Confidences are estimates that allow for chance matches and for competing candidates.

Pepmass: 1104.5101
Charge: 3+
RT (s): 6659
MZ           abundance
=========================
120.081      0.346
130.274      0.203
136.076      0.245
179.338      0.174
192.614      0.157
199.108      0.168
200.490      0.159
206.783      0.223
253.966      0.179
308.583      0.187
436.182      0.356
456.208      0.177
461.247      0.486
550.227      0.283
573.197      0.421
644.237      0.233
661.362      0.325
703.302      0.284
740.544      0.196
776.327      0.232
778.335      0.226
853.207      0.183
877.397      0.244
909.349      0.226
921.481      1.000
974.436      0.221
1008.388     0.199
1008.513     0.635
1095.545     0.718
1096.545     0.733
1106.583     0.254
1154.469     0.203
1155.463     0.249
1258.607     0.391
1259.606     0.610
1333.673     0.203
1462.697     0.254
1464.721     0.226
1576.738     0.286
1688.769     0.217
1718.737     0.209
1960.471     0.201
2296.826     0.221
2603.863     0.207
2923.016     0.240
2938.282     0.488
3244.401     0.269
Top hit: EGEAGM[+15.9949]ALTYDPTAAIQNGFYSSPYSIATNR, fairly confident
Modifications: oxidation on M6 | Formula: C144H215N37O51S | Bonds covered: 9 of 30 | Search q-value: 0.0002 | Source protein: RNA-binding motif, single-stranded-interacting protein 3 (RBMS3, Q6XE24) | Residues: 246-276 | Species: Homo sapiens
Peak annotations: imm(F) 120.08, imm(Y) 136.08, int PT 199.11, y4 461.25, b6-H2O 573.20, b7-H2O 644.24, y6 661.36, y8 921.48, y9 1008.51, y10 1095.55, y10 M+1 1096.55, b11 1154.47, b11 M+1 1155.46, y11 1258.61, y13 1462.70, y14 1576.74

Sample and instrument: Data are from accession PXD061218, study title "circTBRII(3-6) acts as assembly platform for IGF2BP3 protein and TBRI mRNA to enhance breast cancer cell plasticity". The specimen is from Homo sapiens. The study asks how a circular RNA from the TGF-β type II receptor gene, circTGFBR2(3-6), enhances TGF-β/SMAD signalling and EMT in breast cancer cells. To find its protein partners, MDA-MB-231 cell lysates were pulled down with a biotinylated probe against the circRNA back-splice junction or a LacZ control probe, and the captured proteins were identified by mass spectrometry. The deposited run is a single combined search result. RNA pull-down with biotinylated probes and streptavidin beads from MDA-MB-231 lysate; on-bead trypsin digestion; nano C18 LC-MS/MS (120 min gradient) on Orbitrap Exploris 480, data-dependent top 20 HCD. Experimental condition: strain: MDA-MB-231; material: cell lysate; extract: RNA pull-down with biotinylated antisense probe, on-bead tryptic digest. Proteolytic enzyme: trypsin. Precursors were fragmented using HCD; instrument: Orbitrap Exploris 480.